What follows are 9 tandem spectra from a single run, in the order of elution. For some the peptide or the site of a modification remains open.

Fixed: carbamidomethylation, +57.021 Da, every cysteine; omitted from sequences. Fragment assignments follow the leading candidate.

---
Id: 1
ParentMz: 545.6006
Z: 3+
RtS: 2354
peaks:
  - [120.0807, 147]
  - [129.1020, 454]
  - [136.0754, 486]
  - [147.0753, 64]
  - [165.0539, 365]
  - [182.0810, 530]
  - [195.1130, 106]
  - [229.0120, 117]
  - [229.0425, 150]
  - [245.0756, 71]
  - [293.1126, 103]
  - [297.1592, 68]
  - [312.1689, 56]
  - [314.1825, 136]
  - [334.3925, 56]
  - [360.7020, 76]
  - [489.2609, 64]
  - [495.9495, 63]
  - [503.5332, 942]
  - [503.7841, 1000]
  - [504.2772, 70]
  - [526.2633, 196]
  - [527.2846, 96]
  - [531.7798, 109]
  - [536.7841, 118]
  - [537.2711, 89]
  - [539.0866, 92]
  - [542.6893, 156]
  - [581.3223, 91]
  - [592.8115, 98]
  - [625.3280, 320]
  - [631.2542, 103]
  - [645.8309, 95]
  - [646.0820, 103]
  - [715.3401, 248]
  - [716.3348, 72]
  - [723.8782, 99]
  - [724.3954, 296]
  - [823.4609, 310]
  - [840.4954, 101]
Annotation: y1 +Y (182.0810); b3 +KGQ (314.1825); b5 +PD (526.2633); b6 +V (625.3280); b7 +V (724.3954); b8 +V (823.4609); y2-H2O (293.1126); y12-H2O^2 (716.3348); b3-NH3 (297.1592); Imm-Y (136.0754)
Proposed sequence: KGQPDVVVKEDEEY
Estimated probability: 0.90
Other contenders: none
Theoretical neutral mass: 1633.7835 Da | Matched intensity: 32% | From protein: Acetyl-CoA acetyltransferase, mitochondrial (ACAT1, P24752) | Residues: 243-256

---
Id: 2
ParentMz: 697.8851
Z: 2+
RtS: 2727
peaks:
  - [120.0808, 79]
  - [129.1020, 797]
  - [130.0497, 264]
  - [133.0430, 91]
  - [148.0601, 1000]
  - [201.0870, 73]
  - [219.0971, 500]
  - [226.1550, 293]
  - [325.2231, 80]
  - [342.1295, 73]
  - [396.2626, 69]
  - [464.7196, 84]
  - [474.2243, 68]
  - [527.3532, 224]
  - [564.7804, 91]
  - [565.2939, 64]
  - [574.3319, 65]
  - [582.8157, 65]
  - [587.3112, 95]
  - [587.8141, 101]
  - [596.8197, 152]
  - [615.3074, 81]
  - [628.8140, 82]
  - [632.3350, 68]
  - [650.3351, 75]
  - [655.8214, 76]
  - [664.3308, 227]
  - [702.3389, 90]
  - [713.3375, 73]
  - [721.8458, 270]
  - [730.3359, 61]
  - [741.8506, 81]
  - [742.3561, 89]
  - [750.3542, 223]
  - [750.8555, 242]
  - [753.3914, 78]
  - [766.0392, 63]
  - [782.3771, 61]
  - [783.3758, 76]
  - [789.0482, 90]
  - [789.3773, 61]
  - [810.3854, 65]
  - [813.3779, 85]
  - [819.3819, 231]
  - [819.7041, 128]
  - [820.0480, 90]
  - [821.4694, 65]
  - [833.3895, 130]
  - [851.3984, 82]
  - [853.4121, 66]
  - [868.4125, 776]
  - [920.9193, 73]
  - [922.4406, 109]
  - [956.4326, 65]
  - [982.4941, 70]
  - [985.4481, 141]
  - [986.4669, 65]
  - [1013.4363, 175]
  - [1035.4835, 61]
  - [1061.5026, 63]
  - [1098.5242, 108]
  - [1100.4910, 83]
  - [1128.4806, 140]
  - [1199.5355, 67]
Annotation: y5 (527.3532); b8 (753.3914); b9 +D (868.4125); b12^2 +PKV (596.8197); b13^2 +A (632.3350); b12-H2O^2 (587.8141)
Proposed sequence: KGQGPGEVDPKVAL
Estimated probability: 0.90
Other contenders: none
Theoretical neutral mass: 1393.7565 Da | Matched intensity: 15% | From protein: NADH dehydrogenase [ubiquinone] 1 beta subcomplex subunit 7 (NDUFB7, P17568) | Residues: 124-137

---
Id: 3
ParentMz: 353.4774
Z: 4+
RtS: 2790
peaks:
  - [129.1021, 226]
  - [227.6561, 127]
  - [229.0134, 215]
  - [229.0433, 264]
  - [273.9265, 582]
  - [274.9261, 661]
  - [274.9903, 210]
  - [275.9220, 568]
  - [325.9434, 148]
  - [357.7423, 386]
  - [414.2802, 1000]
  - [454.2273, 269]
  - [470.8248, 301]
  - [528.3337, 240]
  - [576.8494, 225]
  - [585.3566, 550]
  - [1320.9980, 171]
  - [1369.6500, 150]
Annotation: y6^2 (357.7423); y7^2 +I (414.2802); y8^2 +L (470.8248); y9^2 +D (528.3337); y10^2 +N (585.3566); y10-NH3^2 (576.8494); b4-NH3 (454.2273)
Proposed sequence: KLNDLIKRARLA
Estimated probability: 0.90
Other contenders: none
Theoretical neutral mass: 1409.8831 Da | Matched intensity: 47%

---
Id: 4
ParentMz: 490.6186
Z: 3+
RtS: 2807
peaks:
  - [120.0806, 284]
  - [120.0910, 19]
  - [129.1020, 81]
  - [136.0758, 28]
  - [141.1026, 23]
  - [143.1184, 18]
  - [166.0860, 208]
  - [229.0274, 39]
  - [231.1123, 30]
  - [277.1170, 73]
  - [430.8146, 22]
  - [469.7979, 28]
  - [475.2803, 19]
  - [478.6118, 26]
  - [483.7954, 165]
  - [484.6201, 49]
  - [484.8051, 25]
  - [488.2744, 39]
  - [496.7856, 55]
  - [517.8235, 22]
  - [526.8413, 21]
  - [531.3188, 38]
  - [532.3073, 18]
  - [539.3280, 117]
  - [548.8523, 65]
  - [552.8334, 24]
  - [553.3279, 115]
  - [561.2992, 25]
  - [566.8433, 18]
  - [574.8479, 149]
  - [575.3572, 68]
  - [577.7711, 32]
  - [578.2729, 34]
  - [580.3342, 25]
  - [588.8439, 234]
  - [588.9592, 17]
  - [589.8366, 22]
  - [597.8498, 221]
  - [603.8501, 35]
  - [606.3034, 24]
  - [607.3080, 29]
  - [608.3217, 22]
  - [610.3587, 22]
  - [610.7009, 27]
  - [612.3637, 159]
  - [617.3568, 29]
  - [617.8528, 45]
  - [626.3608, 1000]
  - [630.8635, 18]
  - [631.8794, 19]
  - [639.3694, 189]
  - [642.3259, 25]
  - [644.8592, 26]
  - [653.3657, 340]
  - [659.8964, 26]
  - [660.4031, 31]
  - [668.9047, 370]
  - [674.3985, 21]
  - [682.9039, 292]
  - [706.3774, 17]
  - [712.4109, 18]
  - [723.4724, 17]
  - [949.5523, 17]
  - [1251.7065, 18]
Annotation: b8^2 (483.7954); b10^2 +ID (597.8498); b11 +G (1251.7065); b11^2 (626.3608); b12^2 +L (682.9039); b8-NH3 (949.5523); b8-NH3^2 (475.2803); b10-H2O^2 (588.8439); b11-H2O^2 (617.3568); b11-NH3^2 (617.8528); precursor-H2O^3 (484.6201)
Proposed sequence: KRVRSLPEIDGLS
Estimated probability: 0.90
Other contenders: none
Theoretical neutral mass: 1468.8362 Da | Matched intensity: 39%

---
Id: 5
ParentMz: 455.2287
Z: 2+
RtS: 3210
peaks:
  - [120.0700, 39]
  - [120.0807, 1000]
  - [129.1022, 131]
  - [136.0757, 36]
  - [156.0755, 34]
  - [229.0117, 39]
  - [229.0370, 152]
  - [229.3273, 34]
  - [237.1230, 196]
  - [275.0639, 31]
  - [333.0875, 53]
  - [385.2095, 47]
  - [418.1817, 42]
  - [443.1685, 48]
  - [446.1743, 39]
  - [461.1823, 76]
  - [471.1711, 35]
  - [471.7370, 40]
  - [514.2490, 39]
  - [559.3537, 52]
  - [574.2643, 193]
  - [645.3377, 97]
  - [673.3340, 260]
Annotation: y2 +FA (237.1230); b4 (461.1823); b5 +L (574.2643); b6 +V (673.3340); b4-H2O (443.1685); a6 (645.3377); int. CGD (333.0875); int. GDLV (385.2095); Imm-F (120.0807)
Proposed sequence: KCGDLVFA
Estimated probability: 0.90
Other contenders: none
Theoretical neutral mass: 908.4426 Da | Matched intensity: 73% | From protein: Hepatoma-derived growth factor (HDGF, P51858) | Residues: 11-18

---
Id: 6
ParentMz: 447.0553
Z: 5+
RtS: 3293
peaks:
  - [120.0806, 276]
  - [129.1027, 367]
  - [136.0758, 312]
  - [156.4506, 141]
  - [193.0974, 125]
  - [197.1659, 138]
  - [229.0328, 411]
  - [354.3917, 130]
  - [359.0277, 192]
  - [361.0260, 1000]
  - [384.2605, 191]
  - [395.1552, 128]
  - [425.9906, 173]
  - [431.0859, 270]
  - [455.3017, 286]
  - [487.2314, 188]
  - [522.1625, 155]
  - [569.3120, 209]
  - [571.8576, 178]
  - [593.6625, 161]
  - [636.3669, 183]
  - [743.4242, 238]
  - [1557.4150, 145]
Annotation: y10^2 (571.8576); y11^2 +E (636.3669); y13^2 +DV (743.4242); y15^3 +GY (569.3120); b4 (384.2605); b5 +A (455.3017); Imm-Y (136.0758)
Proposed sequence: KALAAAGYDVEKNNSRIKLGL
Estimated probability: 0.65
Other contenders: KALAAAGYDVEKNNSRIKLGI (prob. 0.25)

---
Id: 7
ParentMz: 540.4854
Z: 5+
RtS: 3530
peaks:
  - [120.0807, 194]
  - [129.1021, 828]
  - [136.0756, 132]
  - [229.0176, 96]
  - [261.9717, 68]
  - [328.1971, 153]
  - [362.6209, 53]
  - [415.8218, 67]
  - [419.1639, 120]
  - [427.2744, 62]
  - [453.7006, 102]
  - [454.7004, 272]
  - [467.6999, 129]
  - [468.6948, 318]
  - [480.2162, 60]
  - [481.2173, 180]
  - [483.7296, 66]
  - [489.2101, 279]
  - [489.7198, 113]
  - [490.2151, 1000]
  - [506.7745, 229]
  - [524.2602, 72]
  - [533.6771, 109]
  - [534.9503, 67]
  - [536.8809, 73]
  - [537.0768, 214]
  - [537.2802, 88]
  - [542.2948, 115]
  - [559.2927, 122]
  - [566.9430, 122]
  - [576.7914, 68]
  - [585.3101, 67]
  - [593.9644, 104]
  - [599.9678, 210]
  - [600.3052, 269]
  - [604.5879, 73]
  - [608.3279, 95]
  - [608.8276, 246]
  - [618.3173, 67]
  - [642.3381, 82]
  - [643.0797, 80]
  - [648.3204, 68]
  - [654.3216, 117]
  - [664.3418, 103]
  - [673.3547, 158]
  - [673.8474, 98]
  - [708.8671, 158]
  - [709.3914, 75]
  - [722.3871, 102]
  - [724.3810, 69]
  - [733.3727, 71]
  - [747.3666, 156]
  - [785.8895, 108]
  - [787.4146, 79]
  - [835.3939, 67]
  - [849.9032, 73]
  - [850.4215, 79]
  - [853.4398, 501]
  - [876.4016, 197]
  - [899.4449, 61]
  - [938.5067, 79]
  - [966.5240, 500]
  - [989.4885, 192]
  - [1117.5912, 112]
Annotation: y5 (618.3173); y6 +E (747.3666); y7 +E (876.4016); y8 +L (989.4885); y9 +K (1117.5912); y9^2 (559.2927); y10^2 +V (608.8276); y11^2 +E (673.3547); y12^2 +A (708.8671); b4 (328.1971); b5 +V (427.2744); b6 +D (542.2948); b11^2 (506.7745); b19^3 (608.3279); y5-H2O (600.3052); y11-H2O^2 (664.3418); y14-NH3^2 (785.8895); b3-H2O^2 (120.0807); b16-NH3^2 (733.3727); precursor-H2O^5 (536.8809); precursor-NH3^5 (537.0768); precursor-NH3^5+i (537.2802)
Proposed sequence: KGAAVDGGKLDVGNAEVKLEEENRSL
Estimated probability: 0.90
Other contenders: none
Theoretical neutral mass: 2697.3933 Da | Matched intensity: 32% | From protein: B-cell receptor-associated protein 31 (BCAP31, P51572) | Residues: 159-184

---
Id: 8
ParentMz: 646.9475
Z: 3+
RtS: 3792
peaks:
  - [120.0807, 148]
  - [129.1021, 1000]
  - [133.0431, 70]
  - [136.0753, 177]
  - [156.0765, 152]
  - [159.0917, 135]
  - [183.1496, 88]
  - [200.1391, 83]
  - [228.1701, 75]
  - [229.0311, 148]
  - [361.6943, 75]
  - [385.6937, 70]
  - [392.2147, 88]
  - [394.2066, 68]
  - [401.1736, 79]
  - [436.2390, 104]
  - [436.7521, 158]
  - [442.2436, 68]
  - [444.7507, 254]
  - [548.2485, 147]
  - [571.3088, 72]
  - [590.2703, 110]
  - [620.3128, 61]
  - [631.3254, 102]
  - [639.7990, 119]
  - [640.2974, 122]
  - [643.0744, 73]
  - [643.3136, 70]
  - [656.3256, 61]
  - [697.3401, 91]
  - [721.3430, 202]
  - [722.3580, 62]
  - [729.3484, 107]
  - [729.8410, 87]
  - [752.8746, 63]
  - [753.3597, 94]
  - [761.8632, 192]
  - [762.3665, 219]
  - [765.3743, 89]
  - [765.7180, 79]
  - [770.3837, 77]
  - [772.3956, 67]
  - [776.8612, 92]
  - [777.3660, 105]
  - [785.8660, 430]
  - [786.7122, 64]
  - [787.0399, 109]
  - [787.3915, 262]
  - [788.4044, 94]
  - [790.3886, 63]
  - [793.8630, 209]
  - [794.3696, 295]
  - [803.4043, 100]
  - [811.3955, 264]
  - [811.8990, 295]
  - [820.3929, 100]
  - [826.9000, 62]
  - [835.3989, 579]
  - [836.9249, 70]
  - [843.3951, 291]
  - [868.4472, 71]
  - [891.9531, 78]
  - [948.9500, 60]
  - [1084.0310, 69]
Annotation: y1 +H (156.0765); y4 +SGT (401.1736); y5 +F (548.2485); b2 +KV (228.1701); b5 +DID (571.3088); Imm-F (120.0807); Imm-C(cam) (133.0431); Imm-W (159.0917)
Proposed sequence: KVDIDQCSSDGWFSGTH
Estimated probability: 0.90
Other contenders: none
Theoretical neutral mass: 1937.8214 Da | Matched intensity: 10% | From protein: Metabotropic glycine receptor (GPR158, Q5T848) | Residues: 312-328

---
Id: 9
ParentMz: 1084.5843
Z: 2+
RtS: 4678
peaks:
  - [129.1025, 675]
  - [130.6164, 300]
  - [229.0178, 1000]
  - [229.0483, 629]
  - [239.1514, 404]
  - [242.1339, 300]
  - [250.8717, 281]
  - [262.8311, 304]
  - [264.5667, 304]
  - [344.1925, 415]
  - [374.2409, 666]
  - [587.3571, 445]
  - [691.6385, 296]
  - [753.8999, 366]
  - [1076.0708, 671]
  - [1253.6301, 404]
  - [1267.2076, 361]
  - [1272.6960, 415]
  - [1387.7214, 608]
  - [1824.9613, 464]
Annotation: y3 +NLK (374.2409); y5 +NV (587.3571); y11 (1272.6960); y12 +D (1387.7214); y16 (1824.9613); b3 +KQS (344.1925); b11 (1253.6301); y1-H2O (129.1025); b2-H2O (239.1514); precursor-NH3^2 (1076.0708)
Proposed sequence: KQSPINIDEDLTQVNVNLK
Estimated probability: 0.90
Other contenders: none
Theoretical neutral mass: 2167.1485 Da | Matched intensity: 56% | From protein: Receptor-type tyrosine-protein phosphatase zeta (PTPRZ1, P23471) | Residues: 60-78

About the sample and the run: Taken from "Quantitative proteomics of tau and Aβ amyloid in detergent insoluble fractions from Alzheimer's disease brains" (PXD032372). In terms of species, the sample is from Homo sapiens. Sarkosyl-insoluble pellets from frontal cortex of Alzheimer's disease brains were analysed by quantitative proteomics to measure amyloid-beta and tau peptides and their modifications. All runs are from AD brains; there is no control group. The sample: material: frontal cortex; clinical group: Alzheimer's disease. The proteins had been digested by Lys-N. The fragmentation method was HCD, and the measurements were made on Orbitrap Eclipse.